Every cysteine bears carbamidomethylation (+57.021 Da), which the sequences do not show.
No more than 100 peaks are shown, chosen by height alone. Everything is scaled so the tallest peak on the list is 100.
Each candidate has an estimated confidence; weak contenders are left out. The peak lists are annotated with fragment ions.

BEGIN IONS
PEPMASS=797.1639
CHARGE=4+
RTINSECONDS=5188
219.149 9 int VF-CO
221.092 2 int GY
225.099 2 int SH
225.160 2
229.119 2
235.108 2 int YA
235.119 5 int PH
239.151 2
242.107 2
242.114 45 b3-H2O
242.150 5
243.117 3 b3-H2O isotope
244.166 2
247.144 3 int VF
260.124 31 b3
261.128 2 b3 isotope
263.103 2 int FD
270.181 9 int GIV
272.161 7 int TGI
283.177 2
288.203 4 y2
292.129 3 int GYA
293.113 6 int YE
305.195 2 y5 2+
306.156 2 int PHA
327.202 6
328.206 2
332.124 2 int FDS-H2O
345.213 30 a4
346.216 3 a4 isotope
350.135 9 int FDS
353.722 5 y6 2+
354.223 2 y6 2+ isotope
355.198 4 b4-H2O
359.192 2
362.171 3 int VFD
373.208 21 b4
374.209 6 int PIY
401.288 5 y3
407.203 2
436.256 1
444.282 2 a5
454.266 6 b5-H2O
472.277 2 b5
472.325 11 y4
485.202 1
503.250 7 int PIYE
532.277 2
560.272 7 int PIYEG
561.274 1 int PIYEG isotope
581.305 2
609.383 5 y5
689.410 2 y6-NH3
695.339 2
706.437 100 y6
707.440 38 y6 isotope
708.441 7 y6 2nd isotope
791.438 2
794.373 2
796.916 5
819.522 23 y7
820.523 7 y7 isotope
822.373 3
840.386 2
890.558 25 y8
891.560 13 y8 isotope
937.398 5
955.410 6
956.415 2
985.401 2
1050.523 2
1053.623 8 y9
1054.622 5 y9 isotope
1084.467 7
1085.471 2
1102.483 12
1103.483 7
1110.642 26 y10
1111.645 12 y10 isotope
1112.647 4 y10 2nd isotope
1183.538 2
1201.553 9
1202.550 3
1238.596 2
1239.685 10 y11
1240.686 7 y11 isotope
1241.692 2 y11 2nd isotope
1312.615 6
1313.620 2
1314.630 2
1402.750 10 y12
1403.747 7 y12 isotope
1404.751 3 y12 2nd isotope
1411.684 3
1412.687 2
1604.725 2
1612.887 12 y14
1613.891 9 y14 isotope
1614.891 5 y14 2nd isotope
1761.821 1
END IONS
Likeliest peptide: TTGIVFDSGDGVSHTVPIYEGYALPHAILR
Chance of being right: 99%
Formula: C145H221N37O44 | Calculated mass: 3184.6193 Da | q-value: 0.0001

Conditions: The proteins underwent trypsin digestion. The instrument in this experiment was Q Exactive.